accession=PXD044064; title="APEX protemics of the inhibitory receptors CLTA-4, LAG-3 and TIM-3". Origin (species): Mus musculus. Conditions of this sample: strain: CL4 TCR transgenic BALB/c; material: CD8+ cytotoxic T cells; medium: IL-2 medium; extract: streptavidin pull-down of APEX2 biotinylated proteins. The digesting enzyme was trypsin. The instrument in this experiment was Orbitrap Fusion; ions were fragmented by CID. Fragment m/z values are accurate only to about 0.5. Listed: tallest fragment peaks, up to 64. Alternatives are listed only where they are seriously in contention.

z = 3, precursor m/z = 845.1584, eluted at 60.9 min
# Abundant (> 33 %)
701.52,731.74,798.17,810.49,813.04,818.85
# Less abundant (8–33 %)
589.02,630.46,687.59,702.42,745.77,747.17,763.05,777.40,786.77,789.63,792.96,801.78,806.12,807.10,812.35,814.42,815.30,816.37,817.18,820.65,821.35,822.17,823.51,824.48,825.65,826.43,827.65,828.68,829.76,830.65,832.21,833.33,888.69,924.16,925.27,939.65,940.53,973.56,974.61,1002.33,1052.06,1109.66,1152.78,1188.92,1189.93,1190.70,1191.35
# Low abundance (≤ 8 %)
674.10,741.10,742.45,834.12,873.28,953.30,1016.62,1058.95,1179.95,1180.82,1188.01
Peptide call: [TMT6plex]-STLVGHDTFTK[TMT6plex]VK[TMT6plex]PSAAS
Confidence in the match: 99%
Modifications: a TMT 6/10/11-plex tag on the N-terminus, a TMT 6/10/11-plex tag on K11 and a TMT 6/10/11-plex tag on K13 | Theoretical neutral mass: 2532.4520 Da | Mass error: +0.5 ppm | Bond coverage: 11 of 17 | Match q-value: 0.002 | Source protein: Streptavidin (P22629) | Taxon: Streptomyces avidinii | Specificity: one end was not made by the enzyme | Residues whose order the peaks leave open: S1-T2, T8-F9, T10-K11, P14-A17
Fragment matches: {"b4": 630.46, "y9++": 674.10, "b13+++": 701.52, "y11++": 798.17, "b17+++": 810.49, "b11++": 823.51, "b6": 824.48, "b6 M+1": 825.65, "b12++": 873.28, "y7": 888.69, "y13++": 924.16, "b7": 939.65, "b7 M+1": 940.53, "y15++": 1002.33, "y16++": 1058.95}